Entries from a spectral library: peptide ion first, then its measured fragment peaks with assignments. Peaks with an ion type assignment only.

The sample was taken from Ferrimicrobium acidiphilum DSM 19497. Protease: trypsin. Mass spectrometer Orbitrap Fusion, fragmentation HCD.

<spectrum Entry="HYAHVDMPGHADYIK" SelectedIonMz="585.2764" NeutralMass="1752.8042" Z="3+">
<mass>362.16 900.46 450.73 723.32 666.29 854.36 516.25 747.82 301.13 1146.53 727.35 509.23 809.38 803.41 147.11 273.13 427.69 1031.49 609.32 808.88 746.39 423.26 372.17 691.83 373.70 573.25 423.20 1008.44 255.12 641.27 478.21 1245.59</mass>
<int>1.000 0.685 0.449 0.351 0.282 0.251 0.227 0.224 0.204 0.195 0.177 0.172 0.170 0.166 0.157 0.137 0.128 0.117 0.115 0.105 0.101 0.098 0.094 0.084 0.078 0.077 0.077 0.073 0.072 0.071 0.069 0.069</int>
<assignment>"b6^2" "y8" "y8^2" "b6" "b12^2" "b7" "y9^2" "b13^2" "b2" "y10" "y13^2" "b4" "y14^2 M+1" "y7" "y1" "a2" "b7^2" "y9" "y5" "y14^2" "y6" "y3" "b3" "y12^2" "y6^2" "b10^2" "internal AHVD" "b9" "b4^2" "internal PGHADY" "internal PGHAD" "y11"</assignment>
</spectrum>
Match confidence: 0.99

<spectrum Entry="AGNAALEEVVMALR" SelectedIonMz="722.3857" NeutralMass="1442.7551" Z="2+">
<mass>1059.59 946.50 1130.63 817.46 368.16 243.11 688.42 589.35 314.15 385.18 490.28 1201.66 481.24 297.12 286.15 359.24 498.27 610.28 928.49 713.38 288.20 855.42 175.12 357.19 756.35 739.33 838.39 627.31 470.27 954.49 1041.58 257.12 186.09</mass>
<int>1.000 0.931 0.667 0.413 0.202 0.201 0.198 0.195 0.186 0.165 0.156 0.131 0.113 0.099 0.098 0.087 0.086 0.049 0.049 0.048 0.045 0.044 0.043 0.041 0.038 0.036 0.032 0.032 0.031 0.029 0.023 0.023 0.020</int>
<assignment>"y9" "y8" "y10" "y7" "b5-NH3" "b3" "y6" "y5" "b4" "b5" "y4" "y11" "b6-NH3" "b4-NH3" "a4" "y3" "b6" "b7-NH3" "y8-H2O" "precursor-H2O^2" "y2" "b9" "y1" "a5" "b8" "b8-NH3" "b9-NH3" "b7" "a6" "b10" "y9-H2O" "internal NAA" "internal NA"</assignment>
</spectrum>
Match confidence: 0.99

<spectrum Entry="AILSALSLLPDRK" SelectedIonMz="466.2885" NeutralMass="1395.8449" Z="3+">
<mass>157.13 515.30 828.50 606.87 628.38 550.33 741.46 185.13 254.15 272.16 506.82 471.29 201.12 941.58 1012.63 597.86 303.22 385.24 183.11</mass>
<int>1.000 0.918 0.734 0.485 0.451 0.366 0.339 0.328 0.314 0.218 0.195 0.169 0.160 0.158 0.144 0.122 0.106 0.086 0.084</int>
<assignment>"a2" "y4" "y7" "y11^2" "y5" "y10^2" "y6" "b2" "internal LSA-H2O" "internal LSA" "y9^2" "y8^2" "internal LS" "y8" "y9" "y11-H2O^2" "y2" "b4" "internal LS-H2O"</assignment>
</spectrum>
Match confidence: 0.99

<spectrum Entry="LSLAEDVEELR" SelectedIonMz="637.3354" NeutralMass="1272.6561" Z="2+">
<mass>960.47 889.43 760.39 1160.58 1073.55 296.20 645.36 201.12 546.29 173.13 871.42 185.13 314.21 417.24 157.13 175.12 288.20</mass>
<int>1.000 0.820 0.509 0.335 0.298 0.241 0.231 0.172 0.161 0.136 0.086 0.083 0.076 0.066 0.065 0.064 0.061</int>
<assignment>"y8" "y7" "y6" "y10" "y9" "b3-H2O" "y5" "b2" "y4" "a2" "y7-H2O" "internal LA" "b3" "y3" "internal LA-CO" "y1" "y2"</assignment>
</spectrum>
Match confidence: 0.99